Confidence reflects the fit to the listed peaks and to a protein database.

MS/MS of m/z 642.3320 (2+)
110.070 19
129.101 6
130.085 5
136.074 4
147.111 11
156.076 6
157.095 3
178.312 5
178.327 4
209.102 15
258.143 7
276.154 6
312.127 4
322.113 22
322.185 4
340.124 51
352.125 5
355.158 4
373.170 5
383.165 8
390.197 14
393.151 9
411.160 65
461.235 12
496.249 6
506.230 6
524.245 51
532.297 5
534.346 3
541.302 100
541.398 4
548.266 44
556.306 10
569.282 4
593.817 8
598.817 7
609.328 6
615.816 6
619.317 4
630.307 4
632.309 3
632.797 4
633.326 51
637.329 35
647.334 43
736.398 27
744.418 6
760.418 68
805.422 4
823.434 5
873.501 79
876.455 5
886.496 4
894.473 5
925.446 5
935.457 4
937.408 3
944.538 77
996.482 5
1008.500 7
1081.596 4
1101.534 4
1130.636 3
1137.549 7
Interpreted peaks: y1 +K 147.111, y2 +E 276.154, y3 +N 390.197, y4 +A 461.235, y5 +S 548.266, y6 +V 647.334, y7 +L 760.418, y8 +L 873.501, y9 +A 944.538, y10 +H 1081.596, y10++ 541.302, y11++ +D 598.817, b3 +SDH 340.124, b4 +A 411.160, b5 +L 524.245, b6 +L 637.329, b7 +V 736.398, b8 +S 823.434, b9 +A 894.473, b10 +N 1008.500, b11 +E 1137.549, b11++ 569.282, y1-H2O 129.101, y1-NH3 130.085, y2-H2O 258.143, y3-NH3 373.170, y6-NH3 630.307, y10-H2O++ 532.297, b3-H2O 322.113, b4-H2O 393.151, b5-H2O 506.230, b6-H2O 619.317, b8-H2O 805.422, b9-H2O 876.455, b10-NH3++ 496.249, a3 312.127, a4 383.165, precursor-H2O++ 633.326, int. HA 209.102, int. HAL 322.185, imm H 110.070
Top hit: SDHALLVSANEK
Confidence: high, 99%
Formula: C54H90N16O20; Calculated monoisotopic mass: 1282.6517 Da; Mass error: -1.8 ppm; Bond coverage: 11 of 11; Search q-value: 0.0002; Precursor neutral mass: 1282.649 Da

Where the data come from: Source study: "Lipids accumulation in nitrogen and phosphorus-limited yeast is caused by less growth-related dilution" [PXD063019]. The study covers Yarrowia lipolytica and Rhodotorula toruloides. The sample: strain: IFO0880; material: cells; method: label-free data-dependent acquisition, Orbitrap Fusion Lumos. The peptides come from proteins digested with trypsin. Fragmentation method: HCD.